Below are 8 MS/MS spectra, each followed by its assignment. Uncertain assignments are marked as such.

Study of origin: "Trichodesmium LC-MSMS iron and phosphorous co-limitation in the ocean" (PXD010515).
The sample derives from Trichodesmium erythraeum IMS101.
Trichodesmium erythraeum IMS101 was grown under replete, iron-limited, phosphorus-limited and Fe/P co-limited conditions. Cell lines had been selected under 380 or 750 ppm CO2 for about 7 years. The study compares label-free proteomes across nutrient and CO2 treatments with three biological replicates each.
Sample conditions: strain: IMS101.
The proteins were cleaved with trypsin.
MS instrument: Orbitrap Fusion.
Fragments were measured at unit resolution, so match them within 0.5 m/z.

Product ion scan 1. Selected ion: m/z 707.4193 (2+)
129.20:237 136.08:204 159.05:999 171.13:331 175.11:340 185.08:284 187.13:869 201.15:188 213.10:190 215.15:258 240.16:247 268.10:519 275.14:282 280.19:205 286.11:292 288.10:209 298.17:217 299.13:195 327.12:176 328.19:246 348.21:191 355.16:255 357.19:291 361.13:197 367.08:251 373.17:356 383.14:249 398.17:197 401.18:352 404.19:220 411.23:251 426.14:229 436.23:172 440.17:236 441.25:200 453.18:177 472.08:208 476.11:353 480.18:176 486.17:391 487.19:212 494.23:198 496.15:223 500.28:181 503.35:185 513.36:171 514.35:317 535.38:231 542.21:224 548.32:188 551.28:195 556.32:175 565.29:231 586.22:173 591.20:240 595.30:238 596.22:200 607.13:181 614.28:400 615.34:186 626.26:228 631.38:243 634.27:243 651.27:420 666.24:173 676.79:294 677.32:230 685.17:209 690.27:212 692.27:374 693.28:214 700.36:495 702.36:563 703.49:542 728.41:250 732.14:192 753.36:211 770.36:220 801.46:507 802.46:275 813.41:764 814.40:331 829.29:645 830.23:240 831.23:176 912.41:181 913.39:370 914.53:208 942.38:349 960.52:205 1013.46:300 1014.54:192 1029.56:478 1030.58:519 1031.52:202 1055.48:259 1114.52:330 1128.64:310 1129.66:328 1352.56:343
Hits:
* VSVVDLVAQVEKK [99%]
Formula: C63H112N16O20; Organism: Trichodesmium erythraeum; Cleavage: one end was not made by the enzyme
Assigned peaks: 159.05 a2 | 187.13 b2 | 702.36 y6 | 268.10 b3-H2O | 801.46 y7 | 1029.56 y9 | 614.28 y11 2+ or y5-NH3 | 401.18 y7 2+ | 1128.64 y10 | 286.11 b3 | 357.19 a4 | 275.14 y2 | 802.46 y7 13C | 367.08 b4-H2O | 631.38 y5 | 595.30 b6-H2O | 404.19 y3 | 503.35 y4 | 500.28 b5

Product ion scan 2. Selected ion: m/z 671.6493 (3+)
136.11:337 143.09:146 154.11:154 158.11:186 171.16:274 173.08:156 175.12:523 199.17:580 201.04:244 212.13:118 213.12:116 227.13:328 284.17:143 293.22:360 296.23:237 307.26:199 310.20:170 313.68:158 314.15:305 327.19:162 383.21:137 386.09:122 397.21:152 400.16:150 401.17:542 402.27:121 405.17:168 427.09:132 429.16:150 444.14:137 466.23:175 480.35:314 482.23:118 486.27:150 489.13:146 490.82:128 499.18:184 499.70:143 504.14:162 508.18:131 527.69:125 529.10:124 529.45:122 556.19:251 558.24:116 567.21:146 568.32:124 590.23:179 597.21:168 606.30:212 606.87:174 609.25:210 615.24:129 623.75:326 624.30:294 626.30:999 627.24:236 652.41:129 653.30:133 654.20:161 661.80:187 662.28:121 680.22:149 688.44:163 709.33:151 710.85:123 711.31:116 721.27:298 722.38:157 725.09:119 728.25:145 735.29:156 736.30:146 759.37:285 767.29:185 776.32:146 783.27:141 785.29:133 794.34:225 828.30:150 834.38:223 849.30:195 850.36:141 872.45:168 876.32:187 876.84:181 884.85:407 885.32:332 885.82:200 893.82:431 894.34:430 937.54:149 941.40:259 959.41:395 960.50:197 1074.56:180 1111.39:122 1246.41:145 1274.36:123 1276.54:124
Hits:
* ILSLMDEVDGYIPQPER, carrying a calcium ion in place of two protons (+37.947 Da) at an undetermined site [90%]
Organism: Trichodesmium erythraeum
Assigned peaks: 626.30 y5 | 199.17 a2 | 401.17 y3 | 175.12 y1 | 893.82 y15 2+ | 884.85 y15-H2O 2+ | 959.41 y8 | 136.11 imm. Y | 227.13 b2 | 480.35 y8 2+ | 314.15 b3 | 556.19 b10 2+ | 627.24 y5 13C | 606.30 y10 2+ | 609.25 y5-NH3 | 960.50 y8 13C | 728.25 y12 2+ | 383.21 y3-H2O | 527.69 b9 2+ | 529.10 y4 | 1111.39 b10 | 402.27 y3 13C | 558.24 b5

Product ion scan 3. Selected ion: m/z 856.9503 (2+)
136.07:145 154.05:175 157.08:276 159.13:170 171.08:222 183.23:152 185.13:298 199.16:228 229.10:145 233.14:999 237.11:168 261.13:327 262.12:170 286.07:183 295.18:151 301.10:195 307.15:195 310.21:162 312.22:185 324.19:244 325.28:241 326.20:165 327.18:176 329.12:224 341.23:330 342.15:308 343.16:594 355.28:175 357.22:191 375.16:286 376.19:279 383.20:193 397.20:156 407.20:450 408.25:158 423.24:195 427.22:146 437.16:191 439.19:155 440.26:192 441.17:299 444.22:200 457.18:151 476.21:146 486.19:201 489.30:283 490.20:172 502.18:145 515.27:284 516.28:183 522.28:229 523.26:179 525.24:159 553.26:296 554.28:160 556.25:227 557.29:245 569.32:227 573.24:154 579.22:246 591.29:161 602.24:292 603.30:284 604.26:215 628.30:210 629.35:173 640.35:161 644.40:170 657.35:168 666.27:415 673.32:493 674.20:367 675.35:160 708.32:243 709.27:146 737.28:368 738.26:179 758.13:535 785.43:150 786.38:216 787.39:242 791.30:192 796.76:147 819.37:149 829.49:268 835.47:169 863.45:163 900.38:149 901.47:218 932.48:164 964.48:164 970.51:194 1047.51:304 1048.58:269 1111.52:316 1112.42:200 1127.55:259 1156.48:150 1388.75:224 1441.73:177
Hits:
* FILDIFNLASGN[Deamidated]M[Oxidation]LK [85%]
Formula: C79H125N17O23S; Organism: Trichodesmium erythraeum
Assigned peaks: 233.14 a2 | 407.20 y3 | 666.27 y6 | 737.28 y7 | 261.13 b2 | 1111.52 y10 | 1047.51 b9 | 602.24 b5 | 489.30 b4 | 579.22 y5 | 522.28 y4 | 556.25 y10 2+ | 1112.42 y10 13C | 738.26 y7 13C | 964.48 y9 | 863.45 b7 | 408.25 y3 13C

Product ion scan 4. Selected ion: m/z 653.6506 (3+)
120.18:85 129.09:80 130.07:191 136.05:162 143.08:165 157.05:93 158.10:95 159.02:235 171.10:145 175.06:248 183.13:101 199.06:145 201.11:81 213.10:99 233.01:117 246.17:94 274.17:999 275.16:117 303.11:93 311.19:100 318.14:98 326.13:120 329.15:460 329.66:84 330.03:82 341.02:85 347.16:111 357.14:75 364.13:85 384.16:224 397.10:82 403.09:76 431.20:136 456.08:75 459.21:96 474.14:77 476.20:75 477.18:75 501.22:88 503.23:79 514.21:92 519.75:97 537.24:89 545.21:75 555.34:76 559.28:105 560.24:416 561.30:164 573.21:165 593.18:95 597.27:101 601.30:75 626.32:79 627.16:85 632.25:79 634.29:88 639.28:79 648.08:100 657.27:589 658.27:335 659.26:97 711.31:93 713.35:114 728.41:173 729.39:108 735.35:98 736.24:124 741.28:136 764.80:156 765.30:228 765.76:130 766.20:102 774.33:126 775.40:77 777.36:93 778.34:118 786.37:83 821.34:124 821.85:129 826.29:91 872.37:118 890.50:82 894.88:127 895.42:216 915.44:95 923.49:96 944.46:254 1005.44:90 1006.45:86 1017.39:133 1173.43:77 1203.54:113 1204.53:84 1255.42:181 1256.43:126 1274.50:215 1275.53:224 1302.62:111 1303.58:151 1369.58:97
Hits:
* AVFLGGVYDTWAPGGGDVR + a sodium ion in place of a proton (+21.982 Da) (site open) [90%]
Organism: Trichodesmium erythraeum
Assigned peaks: 274.17 y2 | 657.27 y7 | 329.15 y7 2+ | 560.24 y6 | 944.46 b9 or y18 2+ | 175.06 y1 | 159.02 imm. W | 765.30 y15 2+ | 728.41 y8 | 143.08 a2 | 561.30 y6 13C | 136.05 imm. Y | 171.10 b2 | 431.20 b4 | 821.85 y16 2+ | 894.88 y17 2+ | 736.24 y14 2+ | 1302.62 b12 | 318.14 b3 | 158.10 y1-NH3 | 157.05 y1-H2O | 711.31 y8-NH3 | 120.18 imm. F | 503.23 y5 | 626.32 b7-H2O | 639.28 y7-H2O | 545.21 b6

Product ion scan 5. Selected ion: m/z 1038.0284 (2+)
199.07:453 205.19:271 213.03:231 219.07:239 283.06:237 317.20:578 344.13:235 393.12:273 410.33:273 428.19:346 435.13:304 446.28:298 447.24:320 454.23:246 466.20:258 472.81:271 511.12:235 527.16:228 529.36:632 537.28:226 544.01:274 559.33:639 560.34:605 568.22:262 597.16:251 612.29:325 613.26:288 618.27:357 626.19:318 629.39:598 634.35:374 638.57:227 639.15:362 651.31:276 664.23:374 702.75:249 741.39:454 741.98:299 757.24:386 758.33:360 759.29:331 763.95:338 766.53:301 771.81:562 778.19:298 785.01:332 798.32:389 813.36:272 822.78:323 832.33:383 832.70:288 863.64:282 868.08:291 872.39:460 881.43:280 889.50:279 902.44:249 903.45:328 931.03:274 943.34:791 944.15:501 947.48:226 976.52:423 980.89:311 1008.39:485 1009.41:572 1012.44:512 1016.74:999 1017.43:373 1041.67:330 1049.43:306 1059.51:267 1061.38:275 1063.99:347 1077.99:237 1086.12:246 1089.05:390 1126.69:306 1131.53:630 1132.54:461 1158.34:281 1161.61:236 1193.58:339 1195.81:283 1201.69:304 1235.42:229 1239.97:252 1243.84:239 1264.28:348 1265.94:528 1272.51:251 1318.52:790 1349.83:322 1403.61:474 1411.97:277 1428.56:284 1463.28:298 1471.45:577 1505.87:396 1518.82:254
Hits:
* KTN[Deamidated]GNIESVNDTEIIEGIK [70%]
* KTNGN[Deamidated]IESVNDTEIIEGIK [20%]
These differ only in where the modification sits.
Organism: Trichodesmium erythraeum
Assigned peaks, assuming the first: 559.33 y5 | 1131.53 y10 | 629.39 b6 | 317.20 y3 or a3 | 1403.61 b13 | 1132.54 y10 13C | 1017.43 y9 | 612.29 b6-NH3 | 446.28 y4 | 472.81 b9 2+ | 902.44 y8 | 213.03 b2-NH3

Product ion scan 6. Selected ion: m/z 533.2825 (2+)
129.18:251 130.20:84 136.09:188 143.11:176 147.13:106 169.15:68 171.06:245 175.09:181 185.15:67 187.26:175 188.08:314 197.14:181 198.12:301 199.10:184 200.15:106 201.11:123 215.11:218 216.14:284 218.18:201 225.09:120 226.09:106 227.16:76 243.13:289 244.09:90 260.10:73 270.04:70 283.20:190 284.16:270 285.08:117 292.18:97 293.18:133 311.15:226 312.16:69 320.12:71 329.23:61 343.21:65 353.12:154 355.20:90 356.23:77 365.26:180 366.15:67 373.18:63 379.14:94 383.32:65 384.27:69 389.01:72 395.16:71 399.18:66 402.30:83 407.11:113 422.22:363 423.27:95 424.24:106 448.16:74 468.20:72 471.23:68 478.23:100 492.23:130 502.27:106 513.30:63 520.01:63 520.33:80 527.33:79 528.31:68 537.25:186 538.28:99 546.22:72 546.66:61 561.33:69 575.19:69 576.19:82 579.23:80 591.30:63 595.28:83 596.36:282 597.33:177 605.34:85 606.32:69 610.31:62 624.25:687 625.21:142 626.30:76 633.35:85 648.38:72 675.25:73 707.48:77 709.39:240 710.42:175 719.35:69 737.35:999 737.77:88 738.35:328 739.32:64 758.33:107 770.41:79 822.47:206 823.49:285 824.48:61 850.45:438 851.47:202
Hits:
* NTIISN[Deamidated]GFAK [95%]
Formula: C47H76N12O16; Organism: Trichodesmium erythraeum
Assigned peaks: 737.35 y7 | 624.25 y6 | 850.45 y8 | 422.22 y4 | 188.08 a2 | 198.12 b2-H2O | 216.14 b2 | 311.15 b3-H2O | 851.47 y8 13C | 218.18 y2 | 537.25 y5 | 365.26 y3 | 625.21 y6 13C | 201.11 y2-NH3 | 147.13 y1 | 424.24 b4-H2O | 423.27 y4 13C | 719.35 y7-H2O | 329.23 b3

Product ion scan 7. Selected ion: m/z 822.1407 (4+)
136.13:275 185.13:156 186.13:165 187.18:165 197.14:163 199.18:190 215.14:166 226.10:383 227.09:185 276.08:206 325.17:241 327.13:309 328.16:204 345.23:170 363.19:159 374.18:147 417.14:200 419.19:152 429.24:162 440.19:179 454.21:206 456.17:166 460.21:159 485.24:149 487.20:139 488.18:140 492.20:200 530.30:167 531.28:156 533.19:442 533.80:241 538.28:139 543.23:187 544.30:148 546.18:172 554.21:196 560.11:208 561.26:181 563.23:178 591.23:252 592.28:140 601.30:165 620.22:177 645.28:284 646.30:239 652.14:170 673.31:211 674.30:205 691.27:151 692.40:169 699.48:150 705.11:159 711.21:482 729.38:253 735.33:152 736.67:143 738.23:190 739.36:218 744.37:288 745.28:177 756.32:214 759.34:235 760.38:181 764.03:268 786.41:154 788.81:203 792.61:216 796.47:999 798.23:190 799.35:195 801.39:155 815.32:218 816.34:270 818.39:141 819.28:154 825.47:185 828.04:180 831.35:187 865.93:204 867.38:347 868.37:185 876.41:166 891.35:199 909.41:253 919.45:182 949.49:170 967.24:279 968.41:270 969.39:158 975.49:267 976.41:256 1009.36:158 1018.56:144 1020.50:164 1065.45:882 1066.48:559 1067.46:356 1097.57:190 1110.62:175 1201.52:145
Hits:
* NVAM[Oxidation]QIAAC[Carbamidomethyl]PQVEYVSVDDIPTEFVESEK at M+1 [90%]
* N[Deamidated]VAM[Oxidation]QIAAC[Carbamidomethyl]PQVEYVSVDDIPTEFVESEK [5%]
The extra dalton could be deamidation or an isotope peak.
Formula: C142H222N34O51S2; Organism: Trichodesmium erythraeum
Assigned peaks, assuming the first: 796.47 b14 2+ | 1065.45 y9 | 1066.48 y9 13C | 533.19 y9 2+ | 867.38 y7 | 744.37 b7 | 136.13 imm. Y | 968.41 y8 | 975.49 b9 | 591.23 y5 | 815.32 b8 | 673.31 b6 | 276.08 y2 | 492.20 y4 | 543.23 b5-NH3 | 868.37 y7 13C | 745.28 b7 13C | 1110.62 b20 2+ | 186.13 a2 | 363.19 y3 | 969.39 y8 13C

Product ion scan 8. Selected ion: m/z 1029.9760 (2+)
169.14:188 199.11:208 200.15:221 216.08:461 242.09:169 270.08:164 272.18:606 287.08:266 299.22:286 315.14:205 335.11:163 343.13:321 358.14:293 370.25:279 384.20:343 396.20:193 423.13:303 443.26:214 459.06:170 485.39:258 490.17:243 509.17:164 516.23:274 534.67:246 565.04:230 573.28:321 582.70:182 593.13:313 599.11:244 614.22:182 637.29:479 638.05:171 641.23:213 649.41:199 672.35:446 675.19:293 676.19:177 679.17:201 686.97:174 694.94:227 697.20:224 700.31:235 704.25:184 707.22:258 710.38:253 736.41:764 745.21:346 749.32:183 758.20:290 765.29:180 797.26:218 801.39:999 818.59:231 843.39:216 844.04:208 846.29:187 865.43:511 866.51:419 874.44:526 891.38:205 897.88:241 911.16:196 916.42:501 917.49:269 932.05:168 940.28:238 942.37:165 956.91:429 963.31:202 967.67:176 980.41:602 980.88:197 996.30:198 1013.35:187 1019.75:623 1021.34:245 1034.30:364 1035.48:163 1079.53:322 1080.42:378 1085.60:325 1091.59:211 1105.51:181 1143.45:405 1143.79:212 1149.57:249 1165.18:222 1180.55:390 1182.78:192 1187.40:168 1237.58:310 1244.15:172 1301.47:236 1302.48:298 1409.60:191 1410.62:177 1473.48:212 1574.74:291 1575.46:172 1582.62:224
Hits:
* VVSQATGDGTYN[Deamidated]EVFM[Oxidation]APR [98%]
Formula: C88H135N23O32S; Organism: Trichodesmium erythraeum
Assigned peaks: 736.41 y6 | 272.18 y2 | 980.41 y8 | 865.43 y7 | 916.42 b10 | 637.29 y5 | 1143.45 y9 | 1079.53 b11 | 343.13 y3 | 1574.74 y14 | 917.49 b10 13C | 485.39 b5 | 490.17 y4 | 1301.47 y11 | 1473.48 y13 | 199.11 b2 | 396.20 b4-H2O